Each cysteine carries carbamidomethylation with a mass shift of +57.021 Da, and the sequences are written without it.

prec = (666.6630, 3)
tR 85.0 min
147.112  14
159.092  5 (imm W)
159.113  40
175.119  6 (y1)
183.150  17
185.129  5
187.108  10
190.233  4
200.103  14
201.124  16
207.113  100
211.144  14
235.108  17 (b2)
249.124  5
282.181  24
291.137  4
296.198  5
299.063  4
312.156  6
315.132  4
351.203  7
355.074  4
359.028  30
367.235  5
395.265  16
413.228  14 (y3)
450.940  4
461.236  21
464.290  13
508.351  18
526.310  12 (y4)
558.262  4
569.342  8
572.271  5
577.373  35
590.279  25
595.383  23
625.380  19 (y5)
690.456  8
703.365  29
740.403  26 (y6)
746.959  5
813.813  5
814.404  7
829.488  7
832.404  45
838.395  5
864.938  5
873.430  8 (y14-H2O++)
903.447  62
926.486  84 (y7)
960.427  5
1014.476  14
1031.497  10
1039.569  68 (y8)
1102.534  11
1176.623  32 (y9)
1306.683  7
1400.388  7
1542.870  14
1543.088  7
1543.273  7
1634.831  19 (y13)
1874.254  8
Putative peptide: SFETEVEHLWDVIHTR [high, 99%]
Molecular formula: C90H132N24O28; Precursor mass error: +1.4 ppm; Protein: Cytoplasmic filament protein A (cfpA, Q9RR47); Precursor neutral mass: 1996.967 Da; Order not fixed by the main ion series: S1-F2, T4-E7, H14-T15

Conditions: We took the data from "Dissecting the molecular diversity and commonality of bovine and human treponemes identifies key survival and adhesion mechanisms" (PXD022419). The protein sample was treated with trypsin for digestion. Data acquired on Q Exactive.